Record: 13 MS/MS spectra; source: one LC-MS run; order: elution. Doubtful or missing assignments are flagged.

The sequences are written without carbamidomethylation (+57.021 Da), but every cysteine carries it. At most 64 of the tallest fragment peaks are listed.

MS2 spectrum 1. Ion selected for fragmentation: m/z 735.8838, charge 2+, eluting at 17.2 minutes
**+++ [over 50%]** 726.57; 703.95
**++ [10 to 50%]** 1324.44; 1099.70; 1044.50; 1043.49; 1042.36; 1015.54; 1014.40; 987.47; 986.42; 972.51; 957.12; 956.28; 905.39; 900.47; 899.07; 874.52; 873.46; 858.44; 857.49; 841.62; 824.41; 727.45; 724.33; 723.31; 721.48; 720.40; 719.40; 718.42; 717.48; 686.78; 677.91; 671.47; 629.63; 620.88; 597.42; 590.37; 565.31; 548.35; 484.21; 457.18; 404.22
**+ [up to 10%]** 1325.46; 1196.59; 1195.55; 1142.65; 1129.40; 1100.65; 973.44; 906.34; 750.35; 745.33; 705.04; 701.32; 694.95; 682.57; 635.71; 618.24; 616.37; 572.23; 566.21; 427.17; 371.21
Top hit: AQQVAVQEQEIAR with an M+1 precursor, doubtful, 25% or other, leaning, 75%
Identified fragments: 616.37 is y(5), 745.33 is y(6) +E, 873.46 is y(7) +Q, 972.51 is y(8) +V, 1043.49 is y(9) +A, 1142.65 is y(10) +V, 427.17 is b(4), 597.42 is b(6) +AV, 726.57 is precursor-H2O++, 874.52 is y(7) isotope, 973.44 is y(8) isotope, 1044.50 is y(9) isotope

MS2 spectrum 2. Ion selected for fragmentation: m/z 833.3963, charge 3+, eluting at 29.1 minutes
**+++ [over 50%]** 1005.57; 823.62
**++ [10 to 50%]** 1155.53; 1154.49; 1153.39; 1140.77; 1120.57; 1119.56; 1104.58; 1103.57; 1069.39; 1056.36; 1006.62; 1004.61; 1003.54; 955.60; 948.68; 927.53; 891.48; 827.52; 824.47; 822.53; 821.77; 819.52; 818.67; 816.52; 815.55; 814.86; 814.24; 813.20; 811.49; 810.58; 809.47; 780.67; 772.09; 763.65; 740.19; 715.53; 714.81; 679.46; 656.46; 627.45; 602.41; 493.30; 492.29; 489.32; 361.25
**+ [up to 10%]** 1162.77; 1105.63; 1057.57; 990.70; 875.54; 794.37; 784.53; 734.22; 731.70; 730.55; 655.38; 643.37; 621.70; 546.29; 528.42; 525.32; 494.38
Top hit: GEFRHWNEWDANQPQLQSVR with an M+1 precursor, fairly confident, 90% or GEFRHWNEWDAN[+0.9840]QPQLQSVR, doubtful, 5%
Deamidation and a 13C precursor both add about 1 Da.
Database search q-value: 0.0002
Species: Rattus norvegicus
Identified fragments for the leading candidate: 361.25 is y(3) +SVR, 489.32 is y(4) +Q, 602.41 is y(5) +L, 730.55 is y(6) +Q, 827.52 is y(7) +P, 955.60 is y(8) +Q, 1069.39 is y(9) +N, 1004.61 is y(16)++, 813.20 is b(6), 1056.36 is b(8) +NE, 621.70 is b(9)++ +W, 679.46 is b(10)++ +D, 714.81 is b(11)++ +A, 772.09 is b(12)++ +N, 948.68 is b(15)++ +QPQ

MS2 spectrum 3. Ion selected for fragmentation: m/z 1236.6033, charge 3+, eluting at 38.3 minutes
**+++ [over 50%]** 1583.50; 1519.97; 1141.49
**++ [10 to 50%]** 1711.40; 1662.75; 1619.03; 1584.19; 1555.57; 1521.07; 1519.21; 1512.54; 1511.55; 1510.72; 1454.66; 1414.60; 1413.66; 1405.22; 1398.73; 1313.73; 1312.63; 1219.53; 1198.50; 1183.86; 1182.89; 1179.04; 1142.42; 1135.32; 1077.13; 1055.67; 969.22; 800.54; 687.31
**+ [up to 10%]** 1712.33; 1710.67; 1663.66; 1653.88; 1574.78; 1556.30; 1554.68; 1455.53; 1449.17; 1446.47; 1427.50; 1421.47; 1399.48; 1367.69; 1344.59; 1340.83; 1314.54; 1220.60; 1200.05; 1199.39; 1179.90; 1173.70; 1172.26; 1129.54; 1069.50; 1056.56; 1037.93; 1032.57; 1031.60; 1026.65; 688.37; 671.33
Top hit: SSLPSAGAPDAEFNPNTDHTRDN[+0.9840]AQSLILPQLSSR, leaning, 75% or SSLPSAGAPDAEFNPNTDHTRDNAQ[+0.9840]SLILPQLSSR, doubtful, 10% or other, doubtful, 15%
Positional isomers that this scan does not fully resolve.
Species: Rattus norvegicus
Identified fragments for the leading candidate: 687.31 is y(6), 800.54 is y(7) +L, 1312.63 is y(12), 1427.50 is y(13) +N[+0.9840], 969.22 is y(17)++, 1077.13 is y(19)++ +TD, 1182.89 is y(21)++ +PN, 1413.66 is y(25)++, 1519.21 is y(27)++ +PD, 1554.68 is y(28)++ +A, 1583.50 is y(29)++ +G, 1619.03 is y(30)++ +A, 1662.75 is y(31)++ +S, 1710.67 is y(32)++ +P, 671.33 is b(8), 1344.59 is b(14), 1555.57 is b(16) +PN, 1141.49 is b(22)++, 1198.50 is b(23)++ +N[+0.9840], 1454.66 is b(28)++, 1511.55 is b(29)++ +L

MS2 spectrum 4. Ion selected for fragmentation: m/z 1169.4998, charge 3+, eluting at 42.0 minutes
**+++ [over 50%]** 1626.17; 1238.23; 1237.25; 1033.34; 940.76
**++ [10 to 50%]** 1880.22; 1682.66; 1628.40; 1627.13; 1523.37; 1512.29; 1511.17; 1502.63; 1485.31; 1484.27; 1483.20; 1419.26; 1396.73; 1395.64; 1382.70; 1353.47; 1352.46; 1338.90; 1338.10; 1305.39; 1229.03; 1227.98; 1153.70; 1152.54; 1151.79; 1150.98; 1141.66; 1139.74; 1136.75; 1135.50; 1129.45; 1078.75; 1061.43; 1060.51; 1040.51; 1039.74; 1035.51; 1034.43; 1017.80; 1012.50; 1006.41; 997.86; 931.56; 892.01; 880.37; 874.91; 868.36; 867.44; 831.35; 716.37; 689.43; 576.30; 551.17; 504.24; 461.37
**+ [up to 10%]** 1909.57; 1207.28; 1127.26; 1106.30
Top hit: MRSEPDDSDPFSFDGPEIMGCTGCQIDWKK with an M+1 precursor, confident, 99%
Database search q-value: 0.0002
Identified fragments: 461.37 is y(3) +WKK, 576.30 is y(4) +D, 689.43 is y(5) +I, 1135.50 is y(9), 1352.46 is y(11) +GC, 940.76 is y(16)++, 997.86 is y(17)++ +D, 1237.25 is y(21)++, 1338.10 is y(23)++ +SD, 1395.64 is y(24)++ +D, 504.24 is b(4), 716.37 is b(6) +PD, 831.35 is b(7) +D, 1033.34 is b(9) +SD, 1909.57 is b(17), 1523.37 is b(27)++, 931.56 is y(16)-H2O++, 1353.47 is y(11) isotope

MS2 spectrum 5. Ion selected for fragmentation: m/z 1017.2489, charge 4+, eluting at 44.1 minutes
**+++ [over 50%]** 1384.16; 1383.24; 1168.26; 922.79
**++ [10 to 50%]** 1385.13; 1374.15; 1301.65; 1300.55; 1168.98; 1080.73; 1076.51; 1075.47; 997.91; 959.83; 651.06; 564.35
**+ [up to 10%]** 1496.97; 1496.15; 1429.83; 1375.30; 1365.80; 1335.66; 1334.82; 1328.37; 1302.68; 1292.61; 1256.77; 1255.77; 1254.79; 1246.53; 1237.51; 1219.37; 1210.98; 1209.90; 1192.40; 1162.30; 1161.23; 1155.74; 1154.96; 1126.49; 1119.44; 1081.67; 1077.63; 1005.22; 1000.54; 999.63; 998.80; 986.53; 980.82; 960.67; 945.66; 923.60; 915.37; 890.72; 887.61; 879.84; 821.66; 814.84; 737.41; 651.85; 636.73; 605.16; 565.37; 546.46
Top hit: KVQHAPPEMGPQ[+0.9840]PCAEASWQFFMSDKPLHLSVSLSK, tentative, 40% or KVQHAPPEMGPQPCAEASWQFFMSDKPLHLSVSLSK with an M+1 precursor, doubtful, 20% or KVQHAPPEMGPQPCAEASWQ[+0.9840]FFMSDKPLHLSVSLSK, doubtful, 10% or KVQ[+0.9840]HAPPEMGPQPCAEASWQFFMSDKPLHLSVSLSK, doubtful, 5% or other, doubtful, 25%
Identified fragments for the leading candidate: 1080.73 is y(10), 1219.37 is y(21)++, 1334.82 is y(23)++ +CA, 1383.24 is y(24)++ +P, 922.79 is y(24)+++, 1496.15 is y(26)++ +PQ[+0.9840], 997.91 is y(26)+++, 1168.26 is y(31)+++, 564.35 is b(5), 887.61 is b(8) +PPE, 1075.47 is b(10) +MG, 879.84 is b(16)++, 1429.83 is b(25)++, 1374.15 is y(24)-H2O++, 959.83 is y(25)-H2O+++ or y(25)-NH3+++, 565.37 is b(5) isotope, 1076.51 is b(10) isotope, 1081.67 is y(10) isotope

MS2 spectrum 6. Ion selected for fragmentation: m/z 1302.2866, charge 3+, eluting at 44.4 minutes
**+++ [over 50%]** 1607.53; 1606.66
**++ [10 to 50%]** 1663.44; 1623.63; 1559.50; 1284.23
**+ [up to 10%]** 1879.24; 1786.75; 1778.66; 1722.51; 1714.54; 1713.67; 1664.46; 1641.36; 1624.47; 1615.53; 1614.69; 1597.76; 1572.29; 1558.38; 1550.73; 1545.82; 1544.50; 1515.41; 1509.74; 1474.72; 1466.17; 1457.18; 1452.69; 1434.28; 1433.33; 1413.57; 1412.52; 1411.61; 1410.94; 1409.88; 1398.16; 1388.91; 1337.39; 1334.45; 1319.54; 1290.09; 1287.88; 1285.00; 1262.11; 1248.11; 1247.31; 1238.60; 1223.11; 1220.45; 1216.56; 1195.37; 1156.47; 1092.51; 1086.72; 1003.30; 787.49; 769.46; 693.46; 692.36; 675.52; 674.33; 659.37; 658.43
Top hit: GYQETLPSYAQVGAQEVEREEQPVEEAVEPEVGEK with an M+1 precursor, confident, 98%
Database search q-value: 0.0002
Species: Rattus norvegicus
Identified fragments: 658.43 is y(6), 787.49 is y(7) +E, 1086.72 is y(10) +EAV, 1411.61 is y(13) +PVE, 1284.23 is y(23)++, 1433.33 is y(26)++ +AQV, 1558.38 is y(28)++ +SY, 1606.66 is y(29)++ +P, 1713.67 is y(31)++ +TL, 1778.66 is y(32)++ +E, 692.36 is b(6), 1238.60 is b(11), 1409.88 is b(25)++, 1509.74 is b(27)++ +EA, 1559.50 is b(28)++ +V, 1623.63 is b(29)++ +E, 769.46 is y(7)-H2O, 674.33 is b(6)-H2O, 1663.44 is y(30)++ or b(30)-H2O++, 659.37 is y(6) isotope, 675.52 is b(6)-H2O isotope, 693.46 is b(6) isotope, 1412.52 is y(13) isotope

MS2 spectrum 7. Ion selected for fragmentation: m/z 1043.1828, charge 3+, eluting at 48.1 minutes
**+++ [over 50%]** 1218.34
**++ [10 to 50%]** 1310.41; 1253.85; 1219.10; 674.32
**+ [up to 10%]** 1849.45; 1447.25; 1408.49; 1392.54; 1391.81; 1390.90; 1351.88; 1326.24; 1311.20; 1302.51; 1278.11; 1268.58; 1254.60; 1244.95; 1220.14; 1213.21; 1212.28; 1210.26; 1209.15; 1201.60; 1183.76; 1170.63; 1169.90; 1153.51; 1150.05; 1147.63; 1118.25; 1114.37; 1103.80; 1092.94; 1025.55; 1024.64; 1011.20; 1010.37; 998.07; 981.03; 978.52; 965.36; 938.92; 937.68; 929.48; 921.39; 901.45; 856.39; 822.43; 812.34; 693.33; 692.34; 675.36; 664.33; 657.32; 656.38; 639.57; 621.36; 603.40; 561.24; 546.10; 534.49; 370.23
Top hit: GSVTYIAPPGN[+0.9840]YDASDVVLELEFEGVKEK, leaning, 75% or other, doubtful, 25%
Identified fragments: 1169.90 is y(21)++, 1218.34 is y(22)++ +P, 1253.85 is y(23)++ +A, 1310.41 is y(24)++ +I, 692.34 is b(7), 603.40 is b(6)-H2O, 674.32 is b(7)-H2O, 675.36 is b(7)-H2O isotope, 693.33 is b(7) isotope

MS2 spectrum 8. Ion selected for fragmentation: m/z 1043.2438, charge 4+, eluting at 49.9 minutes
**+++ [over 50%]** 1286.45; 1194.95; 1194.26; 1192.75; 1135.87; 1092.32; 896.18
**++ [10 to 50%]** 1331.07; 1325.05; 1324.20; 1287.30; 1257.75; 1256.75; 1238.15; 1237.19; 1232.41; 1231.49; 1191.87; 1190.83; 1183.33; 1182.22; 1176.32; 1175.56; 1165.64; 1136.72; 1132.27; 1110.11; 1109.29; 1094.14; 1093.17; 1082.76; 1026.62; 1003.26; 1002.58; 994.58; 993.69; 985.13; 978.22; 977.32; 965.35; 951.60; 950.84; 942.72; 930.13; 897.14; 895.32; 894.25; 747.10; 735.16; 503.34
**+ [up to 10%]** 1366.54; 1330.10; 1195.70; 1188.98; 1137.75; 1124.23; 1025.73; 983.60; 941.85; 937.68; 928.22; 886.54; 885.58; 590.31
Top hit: VTLFEGENFQGCKFELSDDYPSLPSMGWTSKDVGSLK with an M+1 precursor, fairly confident, 85% or other, doubtful, 15%
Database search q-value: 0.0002
Species: Rattus norvegicus
Identified fragments: 503.34 is y(5), 977.32 is y(18)++, 1092.32 is y(20)++ +DD, 1135.87 is y(21)++ +S, 1191.87 is y(22)++ +L, 1256.75 is y(23)++ +E, 930.13 is y(25)+++ +KF, 983.60 is y(26)+++ +C, 1002.58 is y(27)+++ +G, 1132.27 is y(30)+++ +NFQ, 1194.26 is y(32)+++ +GE, 1237.19 is y(33)+++ +E, 590.31 is b(5), 1165.64 is b(10), 894.25 is b(15)++, 1109.29 is b(19)++, 1190.83 is b(20)++ +Y, 747.10 is y(14)++ or b(13)-H2O++, 1330.10 is y(24)++ or b(23)-H2O++

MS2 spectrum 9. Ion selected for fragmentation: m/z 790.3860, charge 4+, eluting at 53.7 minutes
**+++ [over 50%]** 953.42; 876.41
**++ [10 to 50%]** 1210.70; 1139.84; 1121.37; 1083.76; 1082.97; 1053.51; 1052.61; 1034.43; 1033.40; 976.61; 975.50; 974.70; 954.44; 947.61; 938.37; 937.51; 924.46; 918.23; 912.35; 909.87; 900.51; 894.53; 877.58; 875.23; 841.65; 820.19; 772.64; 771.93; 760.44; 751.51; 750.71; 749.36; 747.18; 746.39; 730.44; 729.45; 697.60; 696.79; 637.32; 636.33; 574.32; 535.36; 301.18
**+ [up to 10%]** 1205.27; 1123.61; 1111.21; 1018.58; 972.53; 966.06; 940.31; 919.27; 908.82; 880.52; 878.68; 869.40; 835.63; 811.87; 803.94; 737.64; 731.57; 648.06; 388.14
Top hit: RYRLPSN[+0.9840]VDQSALSCSLSADGMLTFSGPK, doubtful, 35% or RYRLPSNVDQ[+0.9840]SALSCSLSADGMLTFSGPK, doubtful, 30% or RYR[+0.9840]LPSNVDQSALSCSLSADGMLTFSGPK, doubtful, 15% or other, doubtful, 20%
Positional isomers that this scan does not fully resolve.
Species: Rattus norvegicus
Identified fragments for the leading candidate: 301.18 is y(3) +GPK, 388.14 is y(4) +S, 535.36 is y(5) +F, 636.33 is y(6) +T, 749.36 is y(7) +L, 880.52 is y(8) +M, 937.51 is y(9) +G, 1052.61 is y(10) +D, 1123.61 is y(11) +A, 1210.70 is y(12) +S, 751.51 is b(13)++, 1018.58 is b(18)++, 953.42 is b(26)+++, 966.06 is b(17)-H2O++, 637.32 is y(6) isotope, 938.37 is y(9) isotope, 1053.51 is y(10) isotope

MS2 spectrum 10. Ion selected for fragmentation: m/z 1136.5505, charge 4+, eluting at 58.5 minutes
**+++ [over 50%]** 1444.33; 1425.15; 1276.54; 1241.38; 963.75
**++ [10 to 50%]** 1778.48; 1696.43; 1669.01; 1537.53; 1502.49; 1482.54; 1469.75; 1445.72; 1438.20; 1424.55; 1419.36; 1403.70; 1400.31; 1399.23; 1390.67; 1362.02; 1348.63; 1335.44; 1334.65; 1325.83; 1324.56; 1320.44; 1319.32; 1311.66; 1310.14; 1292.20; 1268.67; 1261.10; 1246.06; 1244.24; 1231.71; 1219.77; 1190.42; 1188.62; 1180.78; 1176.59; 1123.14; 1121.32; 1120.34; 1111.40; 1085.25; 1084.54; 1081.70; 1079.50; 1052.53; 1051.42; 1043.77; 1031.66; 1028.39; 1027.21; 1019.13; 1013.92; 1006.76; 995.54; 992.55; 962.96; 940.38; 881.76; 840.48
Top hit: VIDFHYPNELLQEYN[+0.9840]WELADQPQNLEEILTHCQTTLK, doubtful, 30% or VIDFHYPN[+0.9840]ELLQEYNWELADQPQNLEEILTHCQTTLK, doubtful, 20% or VIDFHYPNELLQ[+0.9840]EYNWELADQPQNLEEILTHCQTTLK, doubtful, 15% or other, doubtful, 35%
Positional isomers that this scan does not fully resolve.
Identified fragments for the leading candidate: 962.96 is y(16)++, 1027.21 is y(17)++ +Q, 1120.34 is y(19)++ +AD, 1176.59 is y(20)++ +L, 1241.38 is y(21)++ +E, 1334.65 is y(22)++ +W, 1311.66 is y(32)+++, 1469.75 is b(12), 881.76 is b(14)++ +EY, 1188.62 is b(19)++, 1246.06 is b(20)++ +D, 1310.14 is b(21)++ +Q, 1778.48 is b(29)++, 1324.56 is b(11)-NH3, 1084.54 is y(18)++ or y(9)-NH3

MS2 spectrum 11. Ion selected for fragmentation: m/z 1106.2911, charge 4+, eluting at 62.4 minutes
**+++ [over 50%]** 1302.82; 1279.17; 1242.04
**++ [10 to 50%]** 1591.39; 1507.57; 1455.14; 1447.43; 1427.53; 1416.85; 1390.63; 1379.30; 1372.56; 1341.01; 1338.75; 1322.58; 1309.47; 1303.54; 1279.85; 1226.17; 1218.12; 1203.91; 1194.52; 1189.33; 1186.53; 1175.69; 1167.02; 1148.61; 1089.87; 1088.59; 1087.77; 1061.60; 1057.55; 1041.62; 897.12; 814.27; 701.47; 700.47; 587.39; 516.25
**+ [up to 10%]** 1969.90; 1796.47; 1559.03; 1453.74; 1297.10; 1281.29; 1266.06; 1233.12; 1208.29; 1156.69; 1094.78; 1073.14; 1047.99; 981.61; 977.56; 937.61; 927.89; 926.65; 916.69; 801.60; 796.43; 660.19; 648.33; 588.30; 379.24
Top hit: NRSPNKEIYCHMTCATDTNNIQVVFDAVTDIIIANNLR with an M+1 precursor, leaning, 65% or N[+0.9840]RSPNKEIYCHMTCATDTNNIQVVFDAVTDIIIANNLR, doubtful, 10% or NRSPN[+0.9840]KEIYCHMTCATDTNNIQVVFDAVTDIIIANNLR, doubtful, 5% or other, doubtful, 20%
Deamidation and a 13C precursor both add about 1 Da.
Identified fragments for the leading candidate: 516.25 is y(4), 587.39 is y(5) +A, 700.47 is y(6) +I, 926.65 is y(8) +II, 1041.62 is y(9) +D, 1279.85 is y(23)++, 916.69 is b(23)+++, 1203.91 is b(31)+++, 1279.17 is b(33)+++ +II, 1302.82 is b(34)+++ +A, 1341.01 is b(35)+++ +N, 796.43 is y(7)-NH3, 588.30 is y(5) isotope

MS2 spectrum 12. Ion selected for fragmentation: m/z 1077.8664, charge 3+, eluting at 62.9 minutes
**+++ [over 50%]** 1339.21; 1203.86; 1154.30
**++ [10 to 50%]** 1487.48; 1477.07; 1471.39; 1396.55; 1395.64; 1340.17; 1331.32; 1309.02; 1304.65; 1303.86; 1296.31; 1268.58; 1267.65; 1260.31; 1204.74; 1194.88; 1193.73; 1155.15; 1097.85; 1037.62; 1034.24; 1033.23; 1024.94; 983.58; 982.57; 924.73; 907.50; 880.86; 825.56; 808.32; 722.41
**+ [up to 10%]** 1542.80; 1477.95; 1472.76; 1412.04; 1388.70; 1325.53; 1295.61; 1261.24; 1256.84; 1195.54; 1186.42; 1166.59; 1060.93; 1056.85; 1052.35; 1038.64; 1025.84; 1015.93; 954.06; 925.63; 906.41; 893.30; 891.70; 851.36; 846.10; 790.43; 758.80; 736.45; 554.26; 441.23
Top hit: YNYIASLVIETGFCNSGILSHSIWDVSGK with an M+1 precursor, confident, 99%
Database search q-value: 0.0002
Species: Rattus norvegicus
Identified fragments: 891.70 is y(8), 880.86 is y(16)++, 954.06 is y(17)++ +F, 982.57 is y(18)++ +G, 1033.23 is y(19)++ +T, 1097.85 is y(20)++ +E, 1154.30 is y(21)++ +I, 1203.86 is y(22)++ +V, 1260.31 is y(23)++ +L, 1303.86 is y(24)++ +S, 1339.21 is y(25)++ +A, 893.30 is y(25)+++, 1395.64 is y(26)++ +I, 441.23 is b(3) +YNY, 554.26 is b(4) +I, 825.56 is b(7) +ASL, 924.73 is b(8) +V, 1037.62 is b(9) +I, 1166.59 is b(10) +E, 1267.65 is b(11) +T, 1542.80 is b(28)++, 1194.88 is y(22)-H2O++, 906.41 is b(8)-H2O, 907.50 is b(8)-NH3, 925.63 is b(8) isotope, 1038.64 is b(9) isotope

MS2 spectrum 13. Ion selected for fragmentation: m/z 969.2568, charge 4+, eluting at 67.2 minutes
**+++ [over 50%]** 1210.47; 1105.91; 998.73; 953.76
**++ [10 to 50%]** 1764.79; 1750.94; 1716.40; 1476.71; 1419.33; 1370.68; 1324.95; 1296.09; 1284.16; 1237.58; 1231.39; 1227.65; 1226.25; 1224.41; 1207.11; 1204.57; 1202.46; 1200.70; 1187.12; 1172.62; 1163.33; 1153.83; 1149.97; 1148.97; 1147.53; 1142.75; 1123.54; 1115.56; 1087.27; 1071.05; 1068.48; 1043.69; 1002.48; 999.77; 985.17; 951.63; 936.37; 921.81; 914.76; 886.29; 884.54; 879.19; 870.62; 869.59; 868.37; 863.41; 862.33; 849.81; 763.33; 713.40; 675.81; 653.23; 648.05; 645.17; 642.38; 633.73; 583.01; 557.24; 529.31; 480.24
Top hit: VFDKYMTISGFQIEETIDRETSGNLENLLLAVVK with an M+1 precursor, leaning, 70% or VFDKYMTISGFQIEETIDRETSGN[+0.9840]LENLLLAVVK, doubtful, 15% or VFDKYMTISGFQIEETIDRETSGNLEN[+0.9840]LLLAVVK, doubtful, 5%
Deamidation and a 13C precursor both add about 1 Da.
Species: Rattus norvegicus
Identified fragments for the leading candidate: 529.31 is y(5), 642.38 is y(6) +L, 869.59 is y(8) +NL, 998.73 is y(9) +E, 936.37 is y(17)++, 1172.62 is y(21)++, 862.33 is y(23)+++ +QI, 653.23 is b(5), 1142.75 is b(10), 1202.46 is b(20)++, 1296.09 is b(22)++ +TS, 1324.95 is b(23)++ +G, 921.81 is b(24)+++ +N, 1764.79 is b(31)++, 1163.33 is y(21)-H2O++, 868.37 is b(7)-NH3, 1002.48 is b(17)++ or b(26)+++, 1068.48 is b(9)-NH3 or y(29)-H2O+++, 870.62 is y(8) isotope, 999.77 is y(9) isotope

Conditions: Sample species: Rattus norvegicus. Sample conditions: strain: Brown Norway; material: retina. Protein digestion was performed with trypsin. Acquisition was done on LTQ Orbitrap Velos. Fragment masses are of low resolution, good to about 0.5 m/z.